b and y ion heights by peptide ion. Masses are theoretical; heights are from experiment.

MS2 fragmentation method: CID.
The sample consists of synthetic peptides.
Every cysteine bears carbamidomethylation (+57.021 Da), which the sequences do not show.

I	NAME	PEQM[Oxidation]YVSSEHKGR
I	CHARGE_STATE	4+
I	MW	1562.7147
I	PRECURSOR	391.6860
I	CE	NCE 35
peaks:
175.119[200][y1] 232.140[10][y2] 249.151[40][y4++] 267.472[30][y7+++] 300.495[20][y8+++] 313.672[60][y5++] 355.161[60][b3] 357.188[80][y6++] 360.235[40][y3] 400.704[1000][y7++]
446.547[10][y11+++] 450.238[360][y8++] 489.561[10][y12+++] 497.294[20][y4] 502.197[150][b4] 531.770[140][y9++] 665.260[210][b5] 666.798[20][b11++]

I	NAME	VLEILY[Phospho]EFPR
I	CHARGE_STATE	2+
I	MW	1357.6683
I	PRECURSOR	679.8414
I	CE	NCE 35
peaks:
213.160[140][b2] 272.172[280][y2] 342.202[310][b3] 419.240[240][y3] 452.702[230][y6++] 455.286[310][b4] 509.244[60][y7++] 548.283[230][y4] 568.370[330][b5] 573.765[290][y8++]
630.307[120][y9++] 791.312[1000][y5] 811.400[150][b6] 904.396[840][y6] 940.443[160][b7] 1017.481[650][y7] 1087.511[360][b8] 1146.523[280][y8] 1184.564[60][b9]

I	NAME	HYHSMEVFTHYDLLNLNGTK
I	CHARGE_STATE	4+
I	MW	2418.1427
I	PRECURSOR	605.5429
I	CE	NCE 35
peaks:
219.598[35][b3++] 248.160[23][y2] 262.439[47][b6+++] 263.114[116][b4++] 301.130[105][b2] 305.182[93][y3] 323.680[23][y6++] 328.634[93][b5++] 380.222[47][y7++] 393.155[349][b6++]
419.225[209][y4] 423.854[186][b10+++] 429.895[35][y11+++] 436.764[23][y8++] 438.188[105][b3] 442.690[221][b7++] 463.577[12][y12+++] 478.208[151][b11+++] 494.277[23][y9++] 512.600[12][y13+++]
516.224[23][b8++] 516.551[674][b12+++] 525.220[151][b4] 532.309[244][y5] 545.623[93][y14+++] 554.245[256][b13+++] 566.748[116][b9++] 575.809[128][y10++] 588.637[326][y15+++] 629.954[140][b15+++]
632.317[35][y16+++] 635.277[174][b10++] 644.338[128][y11++] 646.352[756][y6] 656.261[70][b5] 661.328[47][y17+++] 667.649[35][b16+++] 694.862[128][y12++] 705.663[35][b17+++] 707.014[12][y18+++]
716.809[70][b11++] 724.670[93][b18+++] 758.353[81][b19+++] 759.436[337][y7] 761.369[128][y19+++] 768.396[465][y13++] 774.322[535][b12++] 785.304[116][b6] 817.930[453][y14++] 830.864[1000][b13++]
872.520[174][y8] 882.452[651][y15++] 884.372[58][b7] 887.406[233][b14++] 944.428[233][b15++] 947.972[140][y16++] 987.547[221][y9] 991.488[47][y17++] 1132.488[23][b9] 1150.610[105][y10]

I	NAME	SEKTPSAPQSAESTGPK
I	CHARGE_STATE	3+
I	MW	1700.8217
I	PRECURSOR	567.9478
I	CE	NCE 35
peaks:
217.082[20][b2] 301.187[20][y3] 345.177[20][b3] 388.693[20][y8++] 399.703[20][b8++] 402.235[20][y4] 446.225[40][b4] 463.733[110][b9++] 489.267[90][y5] 501.249[1000][y10++]
507.249[70][b10++] 536.767[30][y11++] 542.767[70][b11++] 543.277[50][b5] 607.288[50][b12++] 618.309[160][y6] 628.810[50][y13++] 630.309[20][b6] 650.804[20][b13++] 679.333[40][y14++]
689.346[110][y7] 701.346[440][b7] 729.839[20][b15++] 743.381[100][y15++] 776.378[180][y8] 778.365[10][b16++] 904.437[30][y9] 926.458[10][b9] 1001.490[10][y10]

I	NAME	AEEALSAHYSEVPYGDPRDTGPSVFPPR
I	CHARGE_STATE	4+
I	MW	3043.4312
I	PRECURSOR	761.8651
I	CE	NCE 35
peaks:
514.251[20][b5] 516.293[30][y4] 530.241[10][b10++] 586.625[230][y16+++] 594.762[80][b11++] 619.648[70][y17+++] 644.296[250][b12++] 658.306[10][b18+++] 662.662[10][y18+++] 663.352[360][y12++]
672.320[10][b7] 691.673[10][y19+++] 692.823[40][b13++] 696.648[20][b19+++] 702.393[10][y6] 720.865[40][y13++] 730.331[30][b20+++] 746.027[40][y20+++] 749.376[60][y14++] 774.354[10][b14++]
791.713[20][y21+++] 799.446[10][y7] 802.865[20][b15++] 809.379[20][b8] 810.700[40][b23+++] 815.393[20][y22+++] 830.908[60][y15++] 843.722[20][b24+++] 844.403[60][y23+++] 856.468[20][y8]
860.378[20][b16++] 879.434[1000][y16++] 882.098[30][y24+++] 892.745[20][b25+++] 905.777[40][y25+++] 928.968[40][y17++] 948.791[120][y26+++] 957.515[10][y9] 972.442[20][b9] 993.489[20][y18++]
1037.005[20][y19++] 1094.993[10][b20++] 1188.517[90][b11] 1287.585[140][b12]

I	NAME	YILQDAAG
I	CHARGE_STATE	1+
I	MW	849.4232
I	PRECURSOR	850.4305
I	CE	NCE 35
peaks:
277.155[40][b2] 390.239[30][b3] 461.199[140][y5] 518.297[100][b4] 574.283[280][y6] 633.324[220][b5] 687.367[70][y7] 704.361[410][b6] 775.398[1000][b7]

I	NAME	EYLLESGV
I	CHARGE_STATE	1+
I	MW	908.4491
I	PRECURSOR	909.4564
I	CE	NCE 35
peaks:
293.113[70][b2] 391.182[130][y4] 406.197[200][b3] 504.266[340][y5] 519.281[300][b4] 617.350[230][y6] 648.324[830][b5] 735.356[870][b6] 780.414[40][y7] 792.377[1000][b7]

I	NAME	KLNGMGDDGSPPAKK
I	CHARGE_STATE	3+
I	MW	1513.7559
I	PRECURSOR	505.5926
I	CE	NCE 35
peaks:
242.186[40][b2] 270.679[384][y5++] 275.208[10][y2] 314.195[61][y6++] 342.706[172][y7++] 346.245[20][y3] 356.229[30][b3] 358.673[10][b7++] 400.219[313][y8++] 413.251[30][b4]
416.187[30][b8++] 443.298[242][y4] 444.698[81][b9++] 457.733[101][y9++] 486.243[51][y10++] 488.214[232][b10++] 540.350[1000][y5] 544.291[81][b5] 580.274[71][y12++] 601.313[20][b6]
620.785[20][b13++] 627.382[91][y6] 637.296[293][y13++] 684.404[222][y7] 693.838[667][y14++] 716.340[293][b7] 799.431[30][y8] 831.367[222][b8] 888.388[162][b9] 975.420[202][b10]
1240.563[20][b13]

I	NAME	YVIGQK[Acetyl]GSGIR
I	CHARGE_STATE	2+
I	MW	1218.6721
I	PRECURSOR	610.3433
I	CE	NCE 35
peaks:
175.119[10][y1] 263.139[200][b2] 288.203[30][y2] 345.224[60][y3] 376.223[80][b3] 394.719[20][b7++] 422.735[30][y8++] 432.257[60][y4] 433.245[30][b4] 479.277[1000][y9++]
489.278[270][y5] 528.812[40][y10++] 561.303[50][b5] 659.383[160][y6] 731.409[130][b6] 787.442[60][y7] 788.430[30][b7] 844.464[590][y8] 875.462[40][b8] 932.484[20][b9]
957.548[310][y9] 1045.568[60][b10]

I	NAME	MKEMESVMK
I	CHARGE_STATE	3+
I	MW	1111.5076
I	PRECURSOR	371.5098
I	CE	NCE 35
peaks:
130.575[30][b2++] 147.113[70][y1] 189.114[20][y3++] 232.631[60][y4++] 260.143[40][b2] 278.153[150][y2] 297.152[10][y5++] 325.138[150][b5++] 362.672[140][y6++] 377.222[40][y3]
389.185[20][b3] 418.188[20][b7++] 464.254[360][y4] 483.708[20][b8++] 491.241[1000][y8++] 520.226[30][b4] 593.296[50][y5] 649.268[20][b5] 736.300[10][b6] 835.369[30][b7]

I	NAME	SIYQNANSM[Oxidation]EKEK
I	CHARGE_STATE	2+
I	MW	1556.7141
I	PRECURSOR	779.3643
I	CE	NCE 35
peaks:
276.155[40][y2] 364.187[40][b3] 404.250[80][y3] 492.245[20][b4] 533.293[70][y4] 597.775[100][y10++] 606.288[50][b5] 677.325[80][b6] 679.306[1000][y11++] 680.328[110][y5]
706.312[20][b12++] 735.848[40][y12++] 767.360[130][y6] 791.368[20][b7] 878.400[20][b8] 881.403[200][y7] 952.440[210][y8] 1066.483[380][y9] 1154.478[50][b10] 1194.542[100][y10]
1282.573[30][b11] 1357.605[70][y11] 1411.616[90][b12]

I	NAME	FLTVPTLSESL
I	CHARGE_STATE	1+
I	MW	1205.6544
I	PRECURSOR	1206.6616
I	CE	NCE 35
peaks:
548.293[10][y5] 659.376[60][b6] 746.393[1000][y7] 772.460[60][b7] 845.461[110][y8] 859.492[30][b8] 946.509[60][y9] 988.535[50][b9] 1075.567[80][b10]

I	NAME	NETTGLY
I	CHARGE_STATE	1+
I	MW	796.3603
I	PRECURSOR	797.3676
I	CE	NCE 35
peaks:
244.093[20][b2] 345.140[50][b3] 446.188[30][b4] 453.234[100][y4] 503.210[60][b5] 554.282[210][y5] 616.294[1000][b6] 683.325[10][y6]